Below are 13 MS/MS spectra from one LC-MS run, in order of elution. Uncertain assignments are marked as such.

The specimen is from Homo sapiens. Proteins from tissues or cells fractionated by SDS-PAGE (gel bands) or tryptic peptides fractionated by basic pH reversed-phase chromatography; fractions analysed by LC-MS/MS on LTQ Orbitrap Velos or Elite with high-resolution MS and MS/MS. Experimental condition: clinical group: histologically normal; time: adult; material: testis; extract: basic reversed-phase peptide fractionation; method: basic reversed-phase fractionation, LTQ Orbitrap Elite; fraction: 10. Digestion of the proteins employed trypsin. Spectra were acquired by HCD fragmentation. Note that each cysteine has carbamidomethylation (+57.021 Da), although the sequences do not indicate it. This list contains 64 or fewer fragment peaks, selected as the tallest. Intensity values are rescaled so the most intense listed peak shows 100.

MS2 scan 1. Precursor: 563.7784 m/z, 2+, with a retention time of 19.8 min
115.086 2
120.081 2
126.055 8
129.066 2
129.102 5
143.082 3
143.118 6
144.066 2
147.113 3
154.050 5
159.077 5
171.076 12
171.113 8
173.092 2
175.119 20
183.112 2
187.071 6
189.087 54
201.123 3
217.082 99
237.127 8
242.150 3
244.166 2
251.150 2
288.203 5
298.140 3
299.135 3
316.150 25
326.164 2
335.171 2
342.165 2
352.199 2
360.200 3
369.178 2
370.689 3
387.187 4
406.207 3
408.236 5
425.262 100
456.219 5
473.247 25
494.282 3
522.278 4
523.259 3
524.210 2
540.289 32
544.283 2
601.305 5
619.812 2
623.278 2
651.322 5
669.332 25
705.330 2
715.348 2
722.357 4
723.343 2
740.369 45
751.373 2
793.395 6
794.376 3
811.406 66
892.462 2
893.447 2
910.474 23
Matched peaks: 175.119 [y1 +R], 288.203 [y2 +L], 425.262 [y3 +H], 540.289 [y4 +N[Deamidated]], 669.332 [y5 +E], 335.171 [y5 2+], 740.369 [y6 +A], 370.689 [y6 2+], 811.406 [y7 +A], 406.207 [y7 2+], 910.474 [y8 +V], 217.082 [b2 +SE], 316.150 [b3 +V], 387.187 [b4 +A], 408.236 [y3-NH3], 522.278 [y4-H2O], 523.259 [y4-NH3], 651.322 [y5-H2O], 326.164 [y5-H2O 2+], 722.357 [y6-H2O], 723.343 [y6-NH3], 793.395 [y7-H2O], 794.376 [y7-NH3], 892.462 [y8-H2O], 893.447 [y8-NH3], 298.140 [b3-H2O], 369.178 [b4-H2O], 189.087 [a2], 115.086 [int. AA-CO], 143.082 [int. AA], 143.118 [int. VA-CO], 171.113 [int. VA], 242.150 [int. VAA], 251.150 [int. HL]
Shortlist:
* SEVAAEN[Deamidated]HLR (0.99)
Backbone bonds with an ion: 8 of 9; Observed mass: 1125.542 Da

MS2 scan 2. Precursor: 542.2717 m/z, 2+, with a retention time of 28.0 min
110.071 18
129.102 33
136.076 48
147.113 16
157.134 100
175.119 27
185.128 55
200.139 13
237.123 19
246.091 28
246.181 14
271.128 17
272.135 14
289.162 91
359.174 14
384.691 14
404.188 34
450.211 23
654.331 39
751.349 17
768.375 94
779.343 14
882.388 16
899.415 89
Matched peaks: 175.119 [y1 +R], 289.162 [y2 +N], 404.188 [y3 +N[Deamidated]], 271.128 [y4 2+ +H], 654.331 [y5 +L], 768.375 [y6 +N], 384.691 [y6 2+], 899.415 [y7 +M], 450.211 [y7 2+], 185.128 [b2 +AL], 272.135 [y2-NH3], 751.349 [y6-NH3], 882.388 [y7-NH3], 157.134 [a2], 246.091 [int. MN], 359.174 [int. LMN], 110.071 [Imm-H]
Shortlist:
* ALMNLHN[Deamidated]NR (0.98)
Backbone bonds with an ion: 7 of 8; Observed mass: 1082.529 Da

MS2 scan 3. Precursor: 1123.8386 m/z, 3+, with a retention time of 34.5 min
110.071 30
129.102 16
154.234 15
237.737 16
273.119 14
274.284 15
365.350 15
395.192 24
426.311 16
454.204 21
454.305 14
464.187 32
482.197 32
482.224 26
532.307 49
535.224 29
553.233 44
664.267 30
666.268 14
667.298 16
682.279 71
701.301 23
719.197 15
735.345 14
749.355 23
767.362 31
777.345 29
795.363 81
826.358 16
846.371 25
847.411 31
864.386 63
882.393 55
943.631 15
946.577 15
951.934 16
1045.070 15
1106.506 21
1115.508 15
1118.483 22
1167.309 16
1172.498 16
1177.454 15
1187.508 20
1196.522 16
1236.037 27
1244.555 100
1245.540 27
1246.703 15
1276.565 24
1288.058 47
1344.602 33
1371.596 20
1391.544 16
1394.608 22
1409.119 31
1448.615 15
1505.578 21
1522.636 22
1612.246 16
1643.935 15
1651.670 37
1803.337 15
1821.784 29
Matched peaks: 532.307 [y4], 847.411 [y7 +GEE], 1522.636 [y12], 1651.670 [y13 +E], 826.358 [y13 2+], 1821.784 [y15 +AV], 1244.555 [y22 2+], 1288.058 [y23 2+ +S], 1344.602 [y24 2+ +I], 1409.119 [y25 2+ +E], 482.197 [b4], 553.233 [b5 +A], 682.279 [b6 +E], 795.363 [b7 +I], 882.393 [b8 +S], 1276.565 [b12], 129.102 [y1-H2O], 1187.508 [y21-NH3 2+], 1236.037 [y22-NH3 2+], 1612.246 [y29-NH3 2+], 464.187 [b4-H2O], 535.224 [b5-H2O], 664.267 [b6-H2O], 777.345 [b7-H2O], 864.386 [b8-H2O], 454.204 [a4], 767.362 [a7], 273.119 [int. SGQ], 395.192 [int. PPAE], 482.224 [int. PPAES], 110.071 [Imm-H]
Shortlist:
* EQSHAEISPPAESGQAVEECKEEGEEKQEK (0.90)
Backbone bonds with an ion: 11 of 29; Observed mass: 3368.494 Da

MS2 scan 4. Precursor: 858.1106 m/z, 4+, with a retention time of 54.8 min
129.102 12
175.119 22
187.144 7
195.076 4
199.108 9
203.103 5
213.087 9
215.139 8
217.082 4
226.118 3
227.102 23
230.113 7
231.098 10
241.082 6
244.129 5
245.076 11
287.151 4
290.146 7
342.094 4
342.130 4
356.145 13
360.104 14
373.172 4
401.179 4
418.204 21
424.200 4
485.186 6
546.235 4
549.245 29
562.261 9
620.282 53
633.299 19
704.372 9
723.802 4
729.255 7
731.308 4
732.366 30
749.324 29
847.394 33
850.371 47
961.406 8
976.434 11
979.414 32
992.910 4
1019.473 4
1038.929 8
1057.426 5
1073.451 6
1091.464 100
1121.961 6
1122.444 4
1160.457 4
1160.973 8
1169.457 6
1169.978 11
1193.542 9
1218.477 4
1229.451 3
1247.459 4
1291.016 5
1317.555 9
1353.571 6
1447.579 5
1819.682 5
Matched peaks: 175.119 [y1 +R], 290.146 [y2 +D], 418.204 [y3 +Q], 549.245 [y4 +M], 620.282 [y5 +A], 749.324 [y6 +E], 850.371 [y7 +T], 979.414 [y8 +E], 1193.542 [y10 +TL], 1353.571 [y11 +C], 1169.978 [y19 2+], 562.261 [b4], 633.299 [b5 +A], 732.366 [b6 +V], 847.394 [b7 +D], 424.200 [b7 2+], 976.434 [b8 +E], 1091.464 [b9 +D], 546.235 [b9 2+], 1317.555 [b11 +PE], 723.802 [b12 2+ +E], 1038.929 [b17 2+], 1169.457 [b19 2+ +CT], 401.179 [y3-NH3], 731.308 [y6-H2O], 961.406 [y8-H2O], 287.151 [b2-NH3], 1073.451 [b9-H2O], 1160.457 [b19-H2O 2+], 704.372 [a6], 187.144 [int. TL-CO], 199.108 [int. PE-CO], 203.103 [int. ET-CO], 213.087 [int. DP], 215.139 [int. TL], 217.082 [int. DE-CO], 227.102 [int. PE], 231.098 [int. ET], 244.129 [int. DK], 245.076 [int. DE], 342.094 [int. DED-H2O], 342.130 [int. EDP], 356.145 [int. PEE], 360.104 [int. DED], 373.172 [int. EDK], 485.186 [int. PEEE], 729.255 [int. PEEEED]
Shortlist:
* FREEAVDEDPEEEEDKECTLETEAMQDR (0.99)
Backbone bonds with an ion: 19 of 27; Observed mass: 3428.413 Da

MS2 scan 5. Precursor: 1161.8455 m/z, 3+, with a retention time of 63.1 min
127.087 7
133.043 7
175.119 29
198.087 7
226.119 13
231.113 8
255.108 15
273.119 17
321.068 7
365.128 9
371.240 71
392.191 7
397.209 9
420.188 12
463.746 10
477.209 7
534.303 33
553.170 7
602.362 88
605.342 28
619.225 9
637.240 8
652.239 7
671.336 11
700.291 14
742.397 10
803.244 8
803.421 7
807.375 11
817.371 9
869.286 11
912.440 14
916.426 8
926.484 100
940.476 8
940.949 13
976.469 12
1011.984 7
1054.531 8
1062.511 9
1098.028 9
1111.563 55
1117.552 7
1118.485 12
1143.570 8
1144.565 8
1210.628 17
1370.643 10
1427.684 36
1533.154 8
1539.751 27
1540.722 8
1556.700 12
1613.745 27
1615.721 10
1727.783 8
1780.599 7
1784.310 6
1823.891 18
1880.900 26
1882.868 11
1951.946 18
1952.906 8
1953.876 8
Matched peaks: 175.119 [y1 +R], 371.240 [y3 +PV], 534.303 [y4 +Y], 605.342 [y5 +A], 742.397 [y6 +H], 926.484 [y8 +PS], 463.746 [y8 2+], 1054.531 [y9 +Q], 1111.563 [y10 +G], 1210.628 [y11 +V], 1370.643 [y12 +C], 1427.684 [y13 +G], 1556.700 [y14 +E], 1613.745 [y15 +G], 807.375 [y15 2+], 1823.891 [y17 +PL], 912.440 [y17 2+], 1880.900 [y18 +G], 940.949 [y18 2+], 1951.946 [y19 +A], 976.469 [y19 2+], 1011.984 [y20 2+ +A], 1062.511 [y21 2+ +T], 1098.028 [y22 2+ +A], 273.119 [b3 +GSQ], 420.188 [b4 +F], 477.209 [b5 +G], 637.240 [b6 +C], 255.108 [b3-H2O], 619.225 [b6-H2O], 392.191 [a4], 226.119 [int. QP], 321.068 [int. CC], 365.128 [int. FGC], 397.209 [int. PLGE], 133.043 [Imm-C(cam)]
Shortlist:
* GSQFGCCYDN[Deamidated]VATAAGPLGEGCVGQPSHAYPVR (0.85)
* GSQFGCCYDNVATAAGPLGEGCVGQPSHAYPVR selected as M+1 (0.10)
Backbone bonds with an ion: 23 of 32; Observed mass: 3482.515 Da

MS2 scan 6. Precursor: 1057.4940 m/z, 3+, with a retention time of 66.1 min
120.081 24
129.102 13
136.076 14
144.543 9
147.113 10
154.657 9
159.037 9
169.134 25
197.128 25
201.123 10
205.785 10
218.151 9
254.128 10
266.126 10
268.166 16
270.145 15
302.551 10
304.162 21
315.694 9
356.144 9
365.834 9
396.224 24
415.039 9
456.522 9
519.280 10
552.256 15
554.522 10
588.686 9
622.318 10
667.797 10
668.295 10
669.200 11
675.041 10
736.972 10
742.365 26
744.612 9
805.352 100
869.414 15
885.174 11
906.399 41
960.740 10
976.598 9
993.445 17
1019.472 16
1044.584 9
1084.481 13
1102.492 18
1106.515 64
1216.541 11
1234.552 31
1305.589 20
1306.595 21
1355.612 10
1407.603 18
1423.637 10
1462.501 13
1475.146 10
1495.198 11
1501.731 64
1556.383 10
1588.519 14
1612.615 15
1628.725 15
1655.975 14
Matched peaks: 304.162 [y2 +ER], 805.352 [y7], 906.399 [y8 +T], 1019.472 [y9 +L], 1106.515 [y10 +S], 1234.552 [y11 +Q], 1305.589 [y12 +A], 1501.731 [y14 +PV], 742.365 [b6], 1102.492 [b10], 667.797 [b12 2+ +MT], 1216.541 [y11-H2O], 1084.481 [b10-H2O], 169.134 [int. PV-CO], 197.128 [int. PV], 201.123 [int. SL], 268.166 [int. PVA], 396.224 [int. PVAQ], 120.081 [Imm-F], 668.295 [b12 2+ 13C], 1306.595 [y12 13C]
Shortlist:
* ELNKQESASDMTSTFPVAQSLTPGSMEER (0.90)
Backbone bonds with an ion: 11 of 28; Observed mass: 3169.460 Da

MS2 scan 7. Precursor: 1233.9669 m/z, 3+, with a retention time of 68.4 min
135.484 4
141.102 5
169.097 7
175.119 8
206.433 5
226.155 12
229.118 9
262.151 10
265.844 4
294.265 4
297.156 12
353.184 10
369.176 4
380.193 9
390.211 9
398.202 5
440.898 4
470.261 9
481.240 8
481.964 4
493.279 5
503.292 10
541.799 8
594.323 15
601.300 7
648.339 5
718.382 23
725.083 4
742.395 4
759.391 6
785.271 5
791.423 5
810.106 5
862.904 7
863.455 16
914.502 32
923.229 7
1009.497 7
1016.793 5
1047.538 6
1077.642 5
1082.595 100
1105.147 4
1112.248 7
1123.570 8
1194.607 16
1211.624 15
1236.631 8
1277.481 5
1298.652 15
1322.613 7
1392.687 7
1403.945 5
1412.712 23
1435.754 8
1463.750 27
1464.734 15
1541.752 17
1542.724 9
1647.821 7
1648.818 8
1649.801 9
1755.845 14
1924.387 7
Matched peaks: 175.119 [y1 +R], 262.151 [y2 +S], 390.211 [y3 +Q], 503.292 [y4 +L], 718.382 [y6 +SQ], 914.502 [y8 +PV], 493.279 [y9 2+ +A], 1082.595 [y10 +P], 541.799 [y10 2+], 1211.624 [y11 +E], 1298.652 [y12 +S], 1412.712 [y13 +N], 1541.752 [y14 +E], 229.118 [b2 +VE], 470.261 [b4 +IQ], 601.300 [b5 +M], 1123.570 [b10], 1194.607 [b11 +A], 1463.750 [b14 +PTA], 1647.821 [b16 +PS], 1435.754 [a14], 141.102 [int. PA-CO], 169.097 [int. PA], 226.155 [int. PK], 297.156 [int. PAQ], 353.184 [int. APSP], 369.176 [int. PAEA], 398.202 [int. PAQT], 481.240 [int. PSPAQ], 594.323 [int. PKPAEA], 1648.818 [b16 13C]
Shortlist:
* VEIQMPKPAEAPTAPSPAQTLENSEPAPVSQLQSR selected as M+1 (0.90)
Backbone bonds with an ion: 19 of 34; Observed mass: 3698.879 Da (M+1 peak)

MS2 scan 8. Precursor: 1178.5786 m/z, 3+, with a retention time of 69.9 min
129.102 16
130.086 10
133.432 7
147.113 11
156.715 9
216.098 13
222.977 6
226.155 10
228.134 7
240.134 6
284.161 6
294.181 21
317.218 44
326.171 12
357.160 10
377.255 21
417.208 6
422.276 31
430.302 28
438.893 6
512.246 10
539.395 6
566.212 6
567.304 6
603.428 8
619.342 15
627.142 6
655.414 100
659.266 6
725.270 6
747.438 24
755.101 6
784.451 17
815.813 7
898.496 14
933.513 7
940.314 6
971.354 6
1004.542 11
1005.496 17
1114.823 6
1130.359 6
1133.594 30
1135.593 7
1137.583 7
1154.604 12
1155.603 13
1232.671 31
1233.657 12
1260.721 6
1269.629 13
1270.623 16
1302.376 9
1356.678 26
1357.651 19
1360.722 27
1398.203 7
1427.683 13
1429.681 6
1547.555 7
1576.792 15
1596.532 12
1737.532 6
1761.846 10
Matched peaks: 147.113 [y1 +K], 317.218 [y3 +GL], 430.302 [y4 +L], 655.414 [y6 +PQ], 784.451 [y7 +E], 898.496 [y8 +N], 1154.604 [y10 +QQ], 1269.629 [y11 +D], 1356.678 [y12 +S], 226.155 [b2 +KP], 422.276 [b4 +PV], 747.438 [b7 +PLD], 933.513 [b8 +W], 1004.542 [b9 +A], 1133.594 [b10 +E], 567.304 [b10 2+], 1232.671 [b11 +V], 1360.722 [b12 +Q], 1761.846 [b16], 129.102 [y1-H2O], 130.086 [y1-NH3], 1137.583 [y10-NH3], 216.098 [int. QS], 228.134 [int. VQ], 294.181 [int. PPV], 326.171 [int. PLD], 512.246 [int. PLDW], 619.342 [int. PPVPLD], 1155.603 [y10 13C], 1270.623 [y11 13C]
Shortlist:
* KPPVPLDWAEVQSQGEETNASDQQNEPQLGLK selected as M+1 (0.85)
* something unlisted (0.15)
Backbone bonds with an ion: 18 of 31; Observed mass: 3532.714 Da (M+1 peak)

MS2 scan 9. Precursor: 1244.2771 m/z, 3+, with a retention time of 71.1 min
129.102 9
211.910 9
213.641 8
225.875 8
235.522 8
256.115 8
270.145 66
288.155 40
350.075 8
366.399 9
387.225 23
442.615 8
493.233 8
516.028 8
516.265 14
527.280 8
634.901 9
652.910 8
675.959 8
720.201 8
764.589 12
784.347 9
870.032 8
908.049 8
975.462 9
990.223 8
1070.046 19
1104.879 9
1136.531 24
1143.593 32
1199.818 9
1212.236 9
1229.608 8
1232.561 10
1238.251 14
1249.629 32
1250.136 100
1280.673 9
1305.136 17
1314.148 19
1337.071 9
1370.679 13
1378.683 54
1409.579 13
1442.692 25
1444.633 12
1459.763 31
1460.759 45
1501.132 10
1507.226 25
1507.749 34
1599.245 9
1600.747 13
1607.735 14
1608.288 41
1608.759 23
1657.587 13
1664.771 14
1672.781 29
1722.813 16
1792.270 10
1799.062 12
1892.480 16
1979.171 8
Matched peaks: 1459.763 [y14], 1070.046 [y20 2+], 1143.593 [y21 2+ +F], 1249.629 [y23 2+ +PD], 1314.148 [y24 2+ +Q[Deamidated]], 1378.683 [y25 2+ +E], 1507.226 [y27 2+ +KE], 1672.781 [y30 2+ +ESD], 288.155 [b3 +SSL], 387.225 [b4 +V], 516.265 [b5 +E], 975.462 [b9], 1136.531 [b20 2+], 1608.288 [b30 2+], 1305.136 [y24-H2O 2+], 270.145 [b3-H2O], 1599.245 [b30-H2O 2+], 1238.251 [parent-H2O 3+], 1460.759 [y14 13C]
Shortlist:
* SSLVESDKEEQ[Deamidated]PDFLPRPTDGAASELSSIQNLNR (0.75)
* SSLVESDKEEQPDFLPRPTDGAASELSSIQNLNR selected as M+1 (0.05)
* something unlisted (0.20)
Observed mass: 3729.809 Da

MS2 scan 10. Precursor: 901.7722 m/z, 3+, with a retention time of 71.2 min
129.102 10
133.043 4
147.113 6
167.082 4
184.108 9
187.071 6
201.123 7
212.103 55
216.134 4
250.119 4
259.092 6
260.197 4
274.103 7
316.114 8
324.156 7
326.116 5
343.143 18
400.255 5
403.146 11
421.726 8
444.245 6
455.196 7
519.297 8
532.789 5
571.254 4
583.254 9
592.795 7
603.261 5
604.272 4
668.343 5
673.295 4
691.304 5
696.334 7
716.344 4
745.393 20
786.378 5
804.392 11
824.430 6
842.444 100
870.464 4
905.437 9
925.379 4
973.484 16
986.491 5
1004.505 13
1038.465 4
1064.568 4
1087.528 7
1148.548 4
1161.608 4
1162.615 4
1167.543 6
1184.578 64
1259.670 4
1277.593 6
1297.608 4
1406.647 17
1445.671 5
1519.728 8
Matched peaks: 147.113 [y1 +K], 260.197 [y2 +L], 519.297 [y4 +MQ], 745.393 [y6 +PE], 842.444 [y7 +P], 421.726 [y7 2+], 973.484 [y8 +M], 1087.528 [y9 +N], 1184.578 [y10 +P], 592.795 [y10 2+], 216.134 [b2 +SK], 444.245 [b4 +DL], 604.272 [b5 +C], 691.304 [b6 +S], 804.392 [b7 +I], 905.437 [b8 +T], 1004.505 [b9 +V], 1277.593 [b12 +SGE], 1406.647 [b13 +E], 1519.728 [b14 +I], 129.102 [y1-H2O], 824.430 [y7-H2O], 1167.543 [y10-NH3], 673.295 [b6-H2O], 786.378 [b7-H2O], 986.491 [b9-H2O], 184.108 [int. PN-CO], 187.071 [int. GE], 201.123 [int. SI], 212.103 [int. PN], 259.092 [int. EE], 274.103 [int. SGE], 316.114 [int. GEE], 324.156 [int. PPE], 343.143 [int. PNM], 403.146 [int. SGEE], 455.196 [int. MPPE], 583.254 [int. PPEMQ], 696.334 [int. PPEMQL], 133.043 [Imm-C(cam)]
Shortlist:
* SKDLCSITVSGEEIPNMPPEMQLK (0.99)
Backbone bonds with an ion: 17 of 23; Observed mass: 2702.295 Da

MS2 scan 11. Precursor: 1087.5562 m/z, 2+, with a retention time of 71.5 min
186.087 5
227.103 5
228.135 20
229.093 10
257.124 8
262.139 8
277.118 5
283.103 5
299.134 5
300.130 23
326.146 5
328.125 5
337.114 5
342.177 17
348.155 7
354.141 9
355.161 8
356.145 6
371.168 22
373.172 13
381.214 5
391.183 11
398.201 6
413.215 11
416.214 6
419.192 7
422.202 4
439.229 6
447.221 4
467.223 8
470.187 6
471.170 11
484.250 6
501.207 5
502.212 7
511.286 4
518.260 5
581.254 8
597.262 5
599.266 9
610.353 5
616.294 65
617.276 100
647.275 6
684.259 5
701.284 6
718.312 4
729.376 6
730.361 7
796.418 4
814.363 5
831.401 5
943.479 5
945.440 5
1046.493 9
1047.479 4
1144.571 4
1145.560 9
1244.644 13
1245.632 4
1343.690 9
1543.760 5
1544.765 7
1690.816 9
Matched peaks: 262.139 [y2 +DK], 391.183 [y3 +E], 616.294 [y5 +PQ], 729.376 [y6 +I], 945.440 [y8 +N[Deamidated]T], 1046.493 [y9 +T], 1145.560 [y10 +V], 1244.644 [y11 +V], 1343.690 [y12 +V], 1543.760 [y14 +EA], 228.135 [b2 +IN], 342.177 [b3 +N], 413.215 [b4 +A], 484.250 [b5 +A], 831.401 [b8 +FEA], 373.172 [y3-H2O], 502.212 [y4-NH3], 599.266 [y5-NH3], 467.223 [b5-NH3], 814.363 [b8-NH3], 257.124 [int. NAA], 300.130 [int. NNA], 348.155 [int. AFE], 355.161 [int. PQE], 371.168 [int. NNAA], 419.192 [int. AAFE], 447.221 [int. FEAV], 470.187 [int. PQED], 1544.765 [y14 13C]
Shortlist:
* INNAAFEAVVVTN[Deamidated]TIPQEDK (0.55)
* INNAAFEAVVVTNTIPQ[Deamidated]EDK (0.40)
Observed mass: 2173.098 Da

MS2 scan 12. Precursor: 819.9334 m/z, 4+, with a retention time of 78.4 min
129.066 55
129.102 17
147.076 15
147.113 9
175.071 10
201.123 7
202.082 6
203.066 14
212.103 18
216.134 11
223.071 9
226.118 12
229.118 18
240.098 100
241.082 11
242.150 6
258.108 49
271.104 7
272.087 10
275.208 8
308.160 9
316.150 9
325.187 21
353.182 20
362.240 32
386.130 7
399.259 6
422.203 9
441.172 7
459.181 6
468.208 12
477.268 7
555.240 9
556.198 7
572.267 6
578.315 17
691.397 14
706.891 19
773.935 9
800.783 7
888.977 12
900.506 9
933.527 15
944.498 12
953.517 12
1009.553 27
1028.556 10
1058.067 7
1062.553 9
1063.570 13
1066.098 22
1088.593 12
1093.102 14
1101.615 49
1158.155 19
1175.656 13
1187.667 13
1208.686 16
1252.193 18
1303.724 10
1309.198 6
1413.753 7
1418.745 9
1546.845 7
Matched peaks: 147.113 [y1 +K], 275.208 [y2 +K], 362.240 [y3 +S], 477.268 [y4 +D], 578.315 [y5 +T], 691.397 [y6 +I], 933.527 [y8 +LE], 1062.553 [y9 +E], 1175.656 [y10 +L], 1303.724 [y11 +K], 1546.845 [y13 +KD], 773.935 [y13 2+], 888.977 [y15 2+ +TE], 1009.553 [y17 2+ +LQ], 1066.098 [y18 2+ +I], 1101.615 [y19 2+ +A], 1158.155 [y20 2+ +I], 1208.686 [y21 2+ +T], 1252.193 [y22 2+ +S], 1309.198 [y23 2+ +N], 258.108 [b2 +EQ], 129.102 [y1-H2O], 944.498 [y16-NH3 2+], 1093.102 [y19-NH3 2+], 240.098 [b2-H2O], 241.082 [b2-NH3], 353.182 [b3-H2O], 468.208 [b4-H2O], 555.240 [b5-H2O], 147.076 [int. SS-CO], 175.071 [int. SS], 201.123 [int. LD-CO], 202.082 [int. SN], 203.066 [int. DS], 216.134 [int. SK], 229.118 [int. LD], 242.150 [int. QL], 316.150 [int. LDS], 399.259 [int. TIAI]
Shortlist:
* EQLDSSNSTIAILQTEKDKLELEITDSKK (0.99)
Backbone bonds with an ion: 20 of 28; Observed mass: 3275.704 Da

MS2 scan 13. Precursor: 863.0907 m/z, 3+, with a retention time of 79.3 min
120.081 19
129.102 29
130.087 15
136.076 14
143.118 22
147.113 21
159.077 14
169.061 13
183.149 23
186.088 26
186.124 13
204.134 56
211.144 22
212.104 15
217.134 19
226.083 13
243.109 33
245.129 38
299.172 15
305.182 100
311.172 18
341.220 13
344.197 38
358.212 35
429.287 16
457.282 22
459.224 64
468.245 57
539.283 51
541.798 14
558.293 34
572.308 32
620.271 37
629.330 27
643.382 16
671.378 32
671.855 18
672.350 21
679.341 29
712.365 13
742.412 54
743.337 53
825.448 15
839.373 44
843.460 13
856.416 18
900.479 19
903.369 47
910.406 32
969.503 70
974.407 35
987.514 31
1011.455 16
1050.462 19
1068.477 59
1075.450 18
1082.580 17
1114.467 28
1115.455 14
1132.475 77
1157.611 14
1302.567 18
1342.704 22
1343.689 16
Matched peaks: 147.113 [y1 +K], 204.134 [y2 +G], 305.182 [y3 +T], 468.245 [y4 +Y], 539.283 [y5 +A], 743.337 [y7 +GM[Oxidation]], 903.369 [y8 +C], 974.407 [y9 +A], 1075.450 [y10 +T], 1132.475 [y11 +G], 211.144 [b2 +LP], 358.212 [b3 +F], 457.282 [b4 +V], 572.308 [b5 +D], 671.378 [b6 +V], 742.412 [b7 +A], 843.460 [b8 +T], 900.479 [b9 +G], 987.514 [b10 +S], 1157.611 [b12 +LG], 1342.704 [b14 +QG], 129.102 [y1-H2O], 130.087 [y1-NH3], 186.124 [y2-H2O], 679.341 [y7-CH4SO], 839.373 [y8-CH4SO], 910.406 [y9-CH4SO], 1011.455 [y10-CH4SO], 1068.477 [y11-CH4SO], 1114.467 [y11-H2O], 1115.455 [y11-NH3], 825.448 [b8-H2O], 969.503 [b10-H2O], 1082.580 [b11-H2O], 183.149 [a2], 429.287 [a4], 643.382 [a6], 159.077 [int. TG], 186.088 [int. GQ], 217.134 [int. PF-CO], 243.109 [int. GQG], 245.129 [int. PF], 299.172 [int. LGQ], 344.197 [int. PFV], 459.224 [int. PFVD], 558.293 [int. PFVDV], 629.330 [int. PFVDVA], 120.081 [Imm-F], 136.076 [Imm-Y]
Shortlist:
* LPFVDVATGSLGQGLGTACGM[Oxidation]AYTGK (0.98)
Backbone bonds with an ion: 21 of 25; Observed mass: 2586.250 Da